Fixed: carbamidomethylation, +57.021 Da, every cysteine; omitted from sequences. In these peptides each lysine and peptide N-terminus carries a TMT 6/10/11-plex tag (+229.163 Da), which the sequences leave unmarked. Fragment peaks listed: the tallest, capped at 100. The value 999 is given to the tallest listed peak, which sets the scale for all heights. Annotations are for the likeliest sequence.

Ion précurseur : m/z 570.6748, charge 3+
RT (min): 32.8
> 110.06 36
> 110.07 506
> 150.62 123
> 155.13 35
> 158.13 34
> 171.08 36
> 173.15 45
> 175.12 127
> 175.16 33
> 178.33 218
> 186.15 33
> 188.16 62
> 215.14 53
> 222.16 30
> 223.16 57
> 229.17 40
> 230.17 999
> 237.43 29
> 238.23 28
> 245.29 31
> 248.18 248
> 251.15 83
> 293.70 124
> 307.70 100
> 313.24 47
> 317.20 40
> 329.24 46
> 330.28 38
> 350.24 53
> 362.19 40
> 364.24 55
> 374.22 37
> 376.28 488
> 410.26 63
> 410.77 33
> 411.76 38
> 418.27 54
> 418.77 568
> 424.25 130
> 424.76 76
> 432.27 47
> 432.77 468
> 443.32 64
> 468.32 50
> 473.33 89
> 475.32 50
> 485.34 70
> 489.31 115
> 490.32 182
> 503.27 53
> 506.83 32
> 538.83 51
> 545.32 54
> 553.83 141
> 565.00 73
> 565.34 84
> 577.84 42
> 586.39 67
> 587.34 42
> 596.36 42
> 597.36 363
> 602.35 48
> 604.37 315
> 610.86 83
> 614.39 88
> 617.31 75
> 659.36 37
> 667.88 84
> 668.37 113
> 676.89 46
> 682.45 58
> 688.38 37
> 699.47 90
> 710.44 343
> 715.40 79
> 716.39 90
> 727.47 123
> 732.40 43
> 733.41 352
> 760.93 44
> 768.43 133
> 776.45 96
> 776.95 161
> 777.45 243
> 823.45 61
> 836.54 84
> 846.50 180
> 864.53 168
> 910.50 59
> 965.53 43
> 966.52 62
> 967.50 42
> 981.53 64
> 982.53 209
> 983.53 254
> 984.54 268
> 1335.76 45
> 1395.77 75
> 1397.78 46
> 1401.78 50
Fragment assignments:
| m/z | ion |
|---|---|
| 110.07 | immonium H |
| 223.16 | int(IH-CO) |
| 230.17 | whole tag |
| 251.15 | int(IH) |
| 307.70 | b3++ |
| 329.24 | b1 |
| 364.24 | b4++ |
| 376.28 | y1 |
| 424.25 | b5-NH3++ |
| 432.77 | b5++ |
| 468.32 | b2-NH3 |
| 485.34 | b2 |
| 489.31 | b6++ |
| 490.32 | y2 |
| 545.32 | b7-NH3++ |
| 553.83 | b7++ |
| 565.00 | p-NH3+++ |
| 565.34 | p-NH3+++ isotope |
| 586.39 | a3 |
| 587.34 | y3-NH3 |
| 597.36 | b3-NH3 |
| 604.37 | y3 |
| 610.86 | b8++ |
| 614.39 | b3 |
| 659.36 | b9-NH3++ |
| 667.88 | b9++ |
| 668.37 | b9++ isotope |
| 699.47 | a4 |
| 710.44 | b4-NH3 |
| 715.40 | y4-H2O |
| 716.39 | y4-NH3 |
| 727.47 | b4 |
| 733.41 | y4 |
| 836.54 | a5 |
| 846.50 | y5 |
| 864.53 | b5 |
| 965.53 | y6-H2O |
| 966.52 | y6-NH3 |
Interpretation: VREIHLENNK
Confidence: 99%
Formula: C69[13C]8H130N20[15N]2O21; Monoisotopic mass: 1708.9990 Da; Explained intensity: 56%; Bond coverage: 9 of 9; Protein match: Asporin (ASPN, Q9BXN1); Location: 291-300; Taxon: Homo sapiens; Order not shown by the fragments: none

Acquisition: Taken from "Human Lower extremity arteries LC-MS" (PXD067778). The material is from Homo sapiens. Recorded for this sample: material: lower extremity artery. Proteins were cut into peptides with trypsin. Recorded with HCD fragmentation (instrument: TripleTOF 5600).